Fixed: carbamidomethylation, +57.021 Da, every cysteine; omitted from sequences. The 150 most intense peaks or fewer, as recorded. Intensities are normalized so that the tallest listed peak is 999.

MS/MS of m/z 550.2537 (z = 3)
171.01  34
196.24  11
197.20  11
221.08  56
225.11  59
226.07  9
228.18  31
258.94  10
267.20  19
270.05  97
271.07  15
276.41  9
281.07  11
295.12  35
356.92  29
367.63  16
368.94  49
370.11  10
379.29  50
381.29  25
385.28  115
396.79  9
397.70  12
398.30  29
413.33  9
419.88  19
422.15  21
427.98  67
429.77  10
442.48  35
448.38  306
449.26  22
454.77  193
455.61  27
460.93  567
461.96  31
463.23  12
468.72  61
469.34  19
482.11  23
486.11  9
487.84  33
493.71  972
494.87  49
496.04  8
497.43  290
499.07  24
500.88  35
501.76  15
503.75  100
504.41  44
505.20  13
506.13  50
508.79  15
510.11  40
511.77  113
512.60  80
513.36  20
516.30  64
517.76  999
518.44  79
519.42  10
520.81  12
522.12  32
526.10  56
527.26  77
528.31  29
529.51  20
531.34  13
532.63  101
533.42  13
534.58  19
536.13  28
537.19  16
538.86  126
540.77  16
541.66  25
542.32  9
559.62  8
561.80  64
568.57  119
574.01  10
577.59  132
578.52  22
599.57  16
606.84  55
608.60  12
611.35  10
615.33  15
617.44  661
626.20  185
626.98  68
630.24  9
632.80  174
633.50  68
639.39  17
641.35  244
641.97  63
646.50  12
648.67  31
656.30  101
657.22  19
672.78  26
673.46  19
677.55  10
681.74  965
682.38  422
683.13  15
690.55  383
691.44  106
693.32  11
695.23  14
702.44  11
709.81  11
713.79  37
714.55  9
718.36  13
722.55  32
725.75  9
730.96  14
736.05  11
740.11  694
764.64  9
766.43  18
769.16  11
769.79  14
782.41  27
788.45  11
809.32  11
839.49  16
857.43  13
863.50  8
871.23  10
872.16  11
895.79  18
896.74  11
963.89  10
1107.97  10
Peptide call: GLVQEEGS[Phospho]GPVHGFR
Probability: 99%
Elemental formula: C68H106N21O25P; Theoretical neutral mass: 1647.7406 Da; Share of listed intensity explained: 53%; Backbone bonds with an ion: 8 of 14; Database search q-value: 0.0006; Neutral mass: 1647.739 Da; Residues the ladder does not order: G1-L2, G7-S8, G9-V11, G13-R15
Fragment assignments: 379.29 (y3); 516.30 (y4); 385.28 (y7++); 497.43 (y9++); 561.80 (y10++); 626.20 (y11++); 690.55 (y12++); 740.11 (y13++); 493.71 (y13+++); 171.01 (b2); 270.05 (b3); 398.30 (b4); 527.26 (b5); 656.30 (b6); 448.38 (y9-H3PO4++); 577.59 (y11-H3PO4++); 617.44 (y11-H2O++); 641.35 (y12-H3PO4++); 454.77 (y12-H2O+++); 381.29 (b4-NH3); 782.41 (b8-H3PO4); 517.76 (precursor-H3PO4+++); 528.31 (b5 isotope); 657.22 (b6 isotope)

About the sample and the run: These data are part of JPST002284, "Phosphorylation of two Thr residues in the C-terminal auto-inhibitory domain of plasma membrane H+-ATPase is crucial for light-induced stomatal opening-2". Species sampled: Arabidopsis thaliana. Sample details: material: guard cell protoplasts; extract: phosphopeptide enrichment (HAMMOC titania). Enzymatic digestion was performed using trypsin. Spectrometer: LTQ Orbitrap. The fragment scans are low resolution (about ±0.5 m/z).